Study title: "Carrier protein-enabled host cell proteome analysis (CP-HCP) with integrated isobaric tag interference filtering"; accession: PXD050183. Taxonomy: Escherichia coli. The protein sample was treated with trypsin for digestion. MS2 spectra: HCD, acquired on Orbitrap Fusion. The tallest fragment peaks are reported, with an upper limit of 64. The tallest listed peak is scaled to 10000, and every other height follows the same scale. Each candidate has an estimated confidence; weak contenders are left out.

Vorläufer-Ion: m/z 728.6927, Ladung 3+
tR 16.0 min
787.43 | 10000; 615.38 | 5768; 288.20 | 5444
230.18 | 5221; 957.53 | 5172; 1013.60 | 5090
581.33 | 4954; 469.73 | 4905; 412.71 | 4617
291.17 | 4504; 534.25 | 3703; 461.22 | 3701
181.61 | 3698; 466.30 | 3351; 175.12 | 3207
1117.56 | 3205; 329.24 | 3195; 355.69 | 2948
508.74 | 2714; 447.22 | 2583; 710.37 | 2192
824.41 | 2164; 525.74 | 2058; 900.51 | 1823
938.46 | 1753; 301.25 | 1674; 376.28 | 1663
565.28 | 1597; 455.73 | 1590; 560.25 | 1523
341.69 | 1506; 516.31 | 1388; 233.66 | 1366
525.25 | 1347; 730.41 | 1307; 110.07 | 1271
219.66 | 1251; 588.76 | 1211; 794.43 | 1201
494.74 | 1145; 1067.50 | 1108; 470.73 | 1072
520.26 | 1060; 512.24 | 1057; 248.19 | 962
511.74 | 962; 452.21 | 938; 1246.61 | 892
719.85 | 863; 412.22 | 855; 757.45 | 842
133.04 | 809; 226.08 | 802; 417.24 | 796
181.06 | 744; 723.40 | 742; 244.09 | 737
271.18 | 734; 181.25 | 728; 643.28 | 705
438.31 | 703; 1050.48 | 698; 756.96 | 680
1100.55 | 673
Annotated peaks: H immonium = 110.07 | C(cam) immonium = 133.04 | y1 = 175.12 | EN-H2O internal = 226.08 | b2²⁺ = 233.66 | EN internal = 244.09 | y2-NH3 = 271.18 | y2 = 288.20 | b3²⁺ = 291.17 | a1 = 301.25 | b1 = 329.24 | b4²⁺ = 355.69 | b5²⁺ = 412.71 | y3 = 417.24 | a2 = 438.31 | b6-NH3²⁺ = 461.22 | b2 = 466.30 | b6²⁺ = 469.73 | y4 = 516.31 | b7-H2O²⁺ = 525.25 | b7-NH3²⁺ = 525.74 | b7²⁺ = 534.25 | b3 = 581.33 | y5 = 615.38 | b4 = 710.37 | y6 = 730.41 | y7 = 787.43 | b5 = 824.41 | y8 = 900.51 | b6 = 938.46 | y9 = 957.53 | b7-NH3 = 1050.48 | b7 = 1067.50 | y10-NH3 = 1100.55 | y10 = 1117.56 | y11 = 1246.61
Match: (+229.16)-VHDENNEC(+57.02)GIGDVVEIR
Estimated confidence: 0.99
Formula: C87[13C]4H147N26[15N]O33S
Monoisotopic mass: 2183.0480 Da
Error: +3.8 ppm
Explained intensity: 68%
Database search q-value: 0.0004
From protein: Small ribosomal subunit protein uS17 (rpsQ, P0AG65)
Residues the ladder does not order: none